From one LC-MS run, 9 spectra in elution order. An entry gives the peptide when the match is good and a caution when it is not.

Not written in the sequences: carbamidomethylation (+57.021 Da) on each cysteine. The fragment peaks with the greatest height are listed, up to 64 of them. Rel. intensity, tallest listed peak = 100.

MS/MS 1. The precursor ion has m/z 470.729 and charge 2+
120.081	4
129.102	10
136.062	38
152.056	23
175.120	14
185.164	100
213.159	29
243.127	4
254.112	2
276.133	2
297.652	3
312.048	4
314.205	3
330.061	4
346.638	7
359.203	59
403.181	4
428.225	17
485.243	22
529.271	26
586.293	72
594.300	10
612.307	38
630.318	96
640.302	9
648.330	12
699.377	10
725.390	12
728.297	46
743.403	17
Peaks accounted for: 175.12 y(1) | 185.16 a(2) | 213.16 b(2) | 314.21 b(3) | 359.20 y(3) | 428.23 y(4)-H3PO4 | 529.27 y(5)-H3PO4 | 630.32 y(6)-H3PO4 | 728.30 y(6) | 743.40 y(7)-H3PO4
Proposed peptides:
  VLTTS(ph)PSR	high, 95%
Bonds covered: 4 of 7

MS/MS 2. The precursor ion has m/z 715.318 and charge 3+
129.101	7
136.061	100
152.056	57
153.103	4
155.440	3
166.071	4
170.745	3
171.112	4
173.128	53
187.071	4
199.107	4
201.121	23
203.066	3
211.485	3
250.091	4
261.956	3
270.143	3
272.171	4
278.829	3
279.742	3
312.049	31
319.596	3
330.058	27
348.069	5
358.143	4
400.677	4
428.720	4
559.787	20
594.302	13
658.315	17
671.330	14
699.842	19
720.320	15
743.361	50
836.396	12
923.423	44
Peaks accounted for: 171.11 int. PT-CO | 173.13 a(2) | 187.07 int. GE | 199.11 int. PT | 201.12 b(2) | 270.14 b(3)-H2O | 272.17 y(2) | 559.79 y(10)^2+ | 594.30 y(11)-H3PO4^2+ | 671.33 y(13)-H3PO4^2+ | 699.84 y(14)-H3PO4^2+ | 720.32 y(13)^2+ | 743.36 y(15)-H3PO4^2+ | 836.40 y(17)-H3PO4^2+ | 923.42 y(19)-H3PO4^2+
Proposed peptides:
  SLSSGESGPGS(ph)PTHSHSLSPR	moderate, 75%
  SLSSGESGPGSPTHSHSLS(ph)PR	very low, 10%
The fragments leave the site open.

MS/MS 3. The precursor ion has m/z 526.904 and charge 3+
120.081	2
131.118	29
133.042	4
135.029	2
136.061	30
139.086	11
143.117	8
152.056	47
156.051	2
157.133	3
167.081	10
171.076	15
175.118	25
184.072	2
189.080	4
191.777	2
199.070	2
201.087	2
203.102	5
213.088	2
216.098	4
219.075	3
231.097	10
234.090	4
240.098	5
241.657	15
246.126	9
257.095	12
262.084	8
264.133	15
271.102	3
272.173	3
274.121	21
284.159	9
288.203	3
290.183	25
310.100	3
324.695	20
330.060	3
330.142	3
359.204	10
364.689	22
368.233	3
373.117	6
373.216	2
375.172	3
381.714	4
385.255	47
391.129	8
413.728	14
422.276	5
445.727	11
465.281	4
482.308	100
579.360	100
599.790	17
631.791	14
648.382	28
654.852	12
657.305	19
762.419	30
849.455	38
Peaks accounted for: 133.04 imm. C(cam) | 175.12 y(1) | 203.10 int. TE-CO | 213.09 int. TE-H2O | 216.10 int. QS | 231.10 int. TE | 234.09 int. CT-CO | 241.66 y(4)^2+ | 246.13 a(2) | 262.08 int. CT | 274.12 b(2) | 288.20 y(2) | 290.18 y(5)^2+ | 324.70 y(6)-H3PO4^2+ | 330.14 int. QSN | 368.23 y(3)-NH3 | 373.12 int. CTE-H2O | 375.17 b(3) | 381.71 y(7)-H3PO4^2+ | 385.26 y(3) | 391.13 int. CTE | 465.28 y(4)-NH3 | 482.31 y(4) | 579.36 y(5) | 648.38 y(6)-H3PO4 | 762.42 y(7)-H3PO4 | 849.46 y(8)-H3PO4
Proposed peptides:
  ICTEQSNS(ph)PPPIR	very high, 99%
Bonds covered: 7 of 12

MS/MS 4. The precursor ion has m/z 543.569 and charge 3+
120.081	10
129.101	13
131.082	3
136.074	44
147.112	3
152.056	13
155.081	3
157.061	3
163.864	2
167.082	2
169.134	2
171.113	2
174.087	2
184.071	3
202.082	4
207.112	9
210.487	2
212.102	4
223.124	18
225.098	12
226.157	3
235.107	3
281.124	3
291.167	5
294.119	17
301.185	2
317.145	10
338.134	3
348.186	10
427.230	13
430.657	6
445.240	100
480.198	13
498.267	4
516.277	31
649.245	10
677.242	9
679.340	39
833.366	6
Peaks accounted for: 129.10 y(1)-H2O | 131.08 y(2)^2+ | 147.11 y(1) | 223.12 y(4)^2+ | 348.19 y(3) | 427.23 y(4)-H2O | 445.24 y(4)
Proposed peptides:
  KCVS(ph)CQNLNPSNK	high, 90%
Bonds covered: 4 of 12

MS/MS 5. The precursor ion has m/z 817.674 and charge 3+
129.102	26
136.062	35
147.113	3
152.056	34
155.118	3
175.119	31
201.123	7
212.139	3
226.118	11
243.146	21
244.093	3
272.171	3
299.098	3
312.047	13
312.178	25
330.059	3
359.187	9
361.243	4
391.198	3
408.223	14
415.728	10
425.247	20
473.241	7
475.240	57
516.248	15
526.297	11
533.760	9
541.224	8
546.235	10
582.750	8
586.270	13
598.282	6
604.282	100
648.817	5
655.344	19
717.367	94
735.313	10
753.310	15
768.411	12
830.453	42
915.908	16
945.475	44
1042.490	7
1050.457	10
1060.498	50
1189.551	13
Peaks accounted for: 175.12 y(1) | 226.12 b(2)-NH3 | 243.15 b(2) | 244.09 int. NE | 312.18 y(2) | 359.19 y(5)^2+ | 415.73 y(6)^2+ | 425.25 b(4)-H3PO4 | 473.24 y(7)^2+ | 475.24 y(3) | 526.30 b(5)-H3PO4 | 582.75 b(10)-H3PO4^2+ | 586.27 y(4)-H2O | 604.28 y(4) | 655.34 b(6)-H3PO4 | 717.37 y(5) | 735.31 b(6)-H2O | 753.31 b(6) | 830.45 y(6) | 915.91 y(15)-H3PO4^2+ | 945.48 y(7) | 1042.49 y(8)-H2O | 1050.46 b(9)-H3PO4 | 1060.50 y(8) | 1189.55 y(9)
Proposed peptides:
  KNS(ph)ITEIS(ph)DNEDDLLEYHR	very high, 98%
Bonds covered: 11 of 18

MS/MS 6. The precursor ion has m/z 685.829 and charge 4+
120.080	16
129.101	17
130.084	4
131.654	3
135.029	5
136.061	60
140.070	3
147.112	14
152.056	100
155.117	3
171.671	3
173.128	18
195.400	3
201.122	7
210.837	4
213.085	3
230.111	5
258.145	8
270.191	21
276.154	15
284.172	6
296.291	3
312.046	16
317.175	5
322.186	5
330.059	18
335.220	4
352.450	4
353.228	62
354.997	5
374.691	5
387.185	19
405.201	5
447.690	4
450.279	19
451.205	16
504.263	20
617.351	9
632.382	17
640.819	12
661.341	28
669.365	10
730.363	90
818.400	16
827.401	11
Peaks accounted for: 129.10 y(1)-H2O | 130.08 y(1)-NH3 | 147.11 y(1) | 173.13 int. LS-CO | 201.12 int. LS | 230.11 int. QT | 258.15 y(2)-H2O | 270.19 b(2) | 276.15 y(2) | 353.23 b(3)-H3PO4 | 374.69 b(6)^2+ | 387.19 y(3)-H2O | 405.20 y(3) | 450.28 b(4)-H3PO4 | 451.21 b(3) | 504.26 y(4) | 617.35 y(5) | 640.82 y(11)-H3PO4^2+ | 661.34 b(5) | 730.36 b(6)-H2O | 827.40 y(15)-H3PO4^2+
Proposed peptides:
  RIT(ph)PLSLQTQGSSHET(ph)LNIVEEK	very low, 35%
  RIT(ph)PLSLQTQGSS(ph)HETLNIVEEK	very low, 25%
  RIT(ph)PLSLQTQGS(ph)SHETLNIVEEK	very low, 20%
  RIT(ph)PLSLQT(ph)QGSSHETLNIVEEK	very low, 10%
The fragments leave the site open.

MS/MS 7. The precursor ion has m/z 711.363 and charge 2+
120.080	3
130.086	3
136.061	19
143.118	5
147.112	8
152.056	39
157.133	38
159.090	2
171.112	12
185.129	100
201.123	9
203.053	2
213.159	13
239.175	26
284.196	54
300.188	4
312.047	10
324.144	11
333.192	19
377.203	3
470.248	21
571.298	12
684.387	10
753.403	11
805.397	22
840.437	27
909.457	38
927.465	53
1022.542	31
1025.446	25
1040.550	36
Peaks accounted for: 130.09 y(1)-NH3 | 143.12 int. AV-CO | 147.11 y(1) | 157.13 a(2) | 159.09 imm. W | 171.11 int. AV | 185.13 b(2) | 201.12 int. LS | 213.16 int. VL | 284.20 b(3) | 324.14 int. HW | 333.19 y(2) | 377.20 y(6)-H3PO4^2+ | 470.25 y(3) | 571.30 y(4) | 684.39 y(5) | 753.40 y(6)-H3PO4 | 840.44 y(7)-H3PO4 | 927.47 y(8)-H3PO4 | 1025.45 y(8) | 1040.55 y(9)-H3PO4
Proposed peptides:
  LAVLSSS(ph)LTHWK	high, 90%
  LAVLSS(ph)SLTHWK	very low, 5%
The fragments leave the site open.
Bonds covered: 8 of 11

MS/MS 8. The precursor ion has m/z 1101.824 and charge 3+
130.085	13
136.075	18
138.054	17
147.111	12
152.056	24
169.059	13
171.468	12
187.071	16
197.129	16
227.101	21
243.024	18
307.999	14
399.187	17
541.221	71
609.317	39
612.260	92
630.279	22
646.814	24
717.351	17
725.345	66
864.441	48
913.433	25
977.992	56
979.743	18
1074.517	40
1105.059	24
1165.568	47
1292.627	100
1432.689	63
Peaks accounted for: 130.09 y(1)-NH3 | 136.08 imm. Y | 147.11 y(1) | 169.06 b(2)-H2O | 187.07 b(2) | 197.13 int. PV | 227.10 int. PE | 541.22 b(6)-H2O | 609.32 y(5) | 612.26 b(7)-H2O | 630.28 b(7) | 646.81 y(11)^2+ | 725.35 b(8)-H2O | 864.44 y(16)-H3PO4^2+ | 913.43 y(16)^2+ | 1105.06 y(21)-H3PO4^2+ | 1292.63 y(11) | 1432.69 y(13)-H3PO4
Proposed peptides:
  EGLSGDALSS(ph)PSAPEPVVGT(ph)PDDKLDADYIK	moderate, 70%
  EGLSGDALSSPS(ph)APEPVVGT(ph)PDDKLDADYIK	very low, 10%
  EGLSGDALS(ph)SPSAPEPVVGT(ph)PDDKLDADYIK	very low, 10%
The fragments leave the site open.

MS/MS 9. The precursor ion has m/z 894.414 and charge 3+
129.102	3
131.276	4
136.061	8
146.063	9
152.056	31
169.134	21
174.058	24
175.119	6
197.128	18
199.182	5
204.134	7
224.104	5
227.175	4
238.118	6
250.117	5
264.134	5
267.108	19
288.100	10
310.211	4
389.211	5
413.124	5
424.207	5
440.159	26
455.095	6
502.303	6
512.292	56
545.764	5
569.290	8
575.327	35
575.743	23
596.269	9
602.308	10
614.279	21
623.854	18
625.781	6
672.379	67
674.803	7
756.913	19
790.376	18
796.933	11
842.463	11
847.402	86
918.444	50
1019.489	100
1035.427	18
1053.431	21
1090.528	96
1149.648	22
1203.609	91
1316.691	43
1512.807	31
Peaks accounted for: 146.06 a(1) | 169.13 int. PV-CO | 174.06 b(1) | 175.12 y(1) | 197.13 int. PV | 199.18 int. IL-CO | 227.18 int. IL | 288.10 b(2) | 310.21 int. PVI | 424.21 y(7)^2+ | 512.29 y(4) | 545.76 y(10)^2+ | 602.31 y(11)^2+ | 756.91 y(14)^2+ | 790.38 y(6) | 847.40 y(7) | 918.44 y(8) | 1019.49 y(9) | 1090.53 y(10) | 1203.61 y(11) | 1316.69 y(12) | 1512.81 y(14)
Proposed peptides:
  (ac)-MNTS(ph)PGTVGSDPVILATAGYDHTVR	moderate, 80%
  (ac)-MNT(ph)SPGTVGSDPVILATAGYDHTVR	very low, 10%
The fragments leave the site open.

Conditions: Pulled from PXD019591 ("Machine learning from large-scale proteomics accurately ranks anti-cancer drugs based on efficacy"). The sample was taken from Homo sapiens. Recorded for this sample: material: cancer cell line. The proteins had been digested by trypsin. MS/MS acquired on Q Exactive Plus.